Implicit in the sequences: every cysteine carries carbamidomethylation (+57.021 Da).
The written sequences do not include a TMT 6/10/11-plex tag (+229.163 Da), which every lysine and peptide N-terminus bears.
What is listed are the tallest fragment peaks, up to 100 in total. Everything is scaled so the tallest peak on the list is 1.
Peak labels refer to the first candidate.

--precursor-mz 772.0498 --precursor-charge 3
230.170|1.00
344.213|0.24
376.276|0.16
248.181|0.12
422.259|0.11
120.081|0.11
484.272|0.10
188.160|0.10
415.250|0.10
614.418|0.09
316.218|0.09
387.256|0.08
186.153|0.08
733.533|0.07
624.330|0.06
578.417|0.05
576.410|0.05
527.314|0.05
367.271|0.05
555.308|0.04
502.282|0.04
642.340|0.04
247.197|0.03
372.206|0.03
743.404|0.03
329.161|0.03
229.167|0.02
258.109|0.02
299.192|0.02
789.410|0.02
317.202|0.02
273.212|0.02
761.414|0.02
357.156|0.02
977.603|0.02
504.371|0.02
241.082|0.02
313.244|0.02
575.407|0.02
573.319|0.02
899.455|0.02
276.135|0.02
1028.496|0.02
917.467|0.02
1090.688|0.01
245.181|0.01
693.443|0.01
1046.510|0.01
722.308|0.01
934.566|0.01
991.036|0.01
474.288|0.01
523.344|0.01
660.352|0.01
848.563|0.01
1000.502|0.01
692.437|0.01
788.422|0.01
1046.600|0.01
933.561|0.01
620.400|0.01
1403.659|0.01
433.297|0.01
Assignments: 376.276: y_1 +K | 733.533: y_2 +K | 367.271: y_2++ | 848.563: y_3 +D | 977.603: y_4 +E | 1090.688: y_5 +L | 344.213: b_1 +N | 415.250: b_2 +A | 484.272: b_3-H3PO4 | 555.308: b_4-H3PO4 | 722.308: b_5-H3PO4 | 316.218: a_1 | 387.256: a_2 | 120.081: Imm-F | 230.170: whole tag
Proposed peptides: {"NAS(ph)AS(ph)FQELEDKK": "99%"}
Molecular formula: C86[13C]12H161N20[15N]3O36P2 | Precursor error: +0.5 ppm | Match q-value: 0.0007 | Protein match: DnaJ homolog subfamily C member 2 (DNAJC2, Q99543) | Position in protein: 45-57 | Observed mass: 2313.128 Da | Order not fixed by the main ion series: S3-E8

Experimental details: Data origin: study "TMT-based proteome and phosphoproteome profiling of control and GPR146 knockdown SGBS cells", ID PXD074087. Sample: Homo sapiens. The study asks how the orphan receptor GPR146 shapes protein abundance and phosphorylation signalling in human SGBS preadipocytes. Control and GPR146 knockdown cells (three replicates each) were multiplexed with TMT6plex and analysed as total proteome input and as TiO2-enriched phosphopeptides, each fractionated by high-pH reversed phase. Sample details: strain: SGBS; material: preadipocyte cells; extract: TiO2-enriched phosphopeptides; multiplexed conditions: control and GPR146 knockdown, 3 replicates each. The digestion used trypsin. Fragmentation by HCD; spectra measured on Orbitrap Fusion Lumos.